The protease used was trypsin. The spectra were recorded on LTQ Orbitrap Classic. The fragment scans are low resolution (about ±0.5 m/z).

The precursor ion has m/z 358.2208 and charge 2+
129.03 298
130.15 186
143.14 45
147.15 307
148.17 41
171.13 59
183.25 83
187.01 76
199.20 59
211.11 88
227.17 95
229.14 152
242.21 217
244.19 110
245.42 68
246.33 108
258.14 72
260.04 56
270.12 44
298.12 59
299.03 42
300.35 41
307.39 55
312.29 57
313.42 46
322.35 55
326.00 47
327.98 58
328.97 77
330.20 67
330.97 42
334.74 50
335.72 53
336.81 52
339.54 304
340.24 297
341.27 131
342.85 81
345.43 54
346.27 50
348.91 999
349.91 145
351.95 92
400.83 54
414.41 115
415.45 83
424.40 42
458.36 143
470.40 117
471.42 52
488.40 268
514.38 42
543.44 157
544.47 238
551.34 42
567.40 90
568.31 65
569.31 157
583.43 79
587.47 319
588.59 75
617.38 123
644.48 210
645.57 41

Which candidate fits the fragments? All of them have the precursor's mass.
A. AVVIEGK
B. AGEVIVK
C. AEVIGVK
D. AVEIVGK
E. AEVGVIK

Option: B; peptide: AGEVIVK.

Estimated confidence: probable, 90%
Labelled peaks: y1+ 147.15 | y2+ 246.33 | y4+ 458.36 | y5+ 587.47 | y6+ 644.48 | b2+ 129.03 | b3+ 258.14 | b5+ 470.40 | b6+ 569.31 | y2-NH3+ 229.14 | b6-H2O+ 551.34 | parent-H2O++ 348.91 | y5+ isotope 588.59 | y6+ isotope 645.57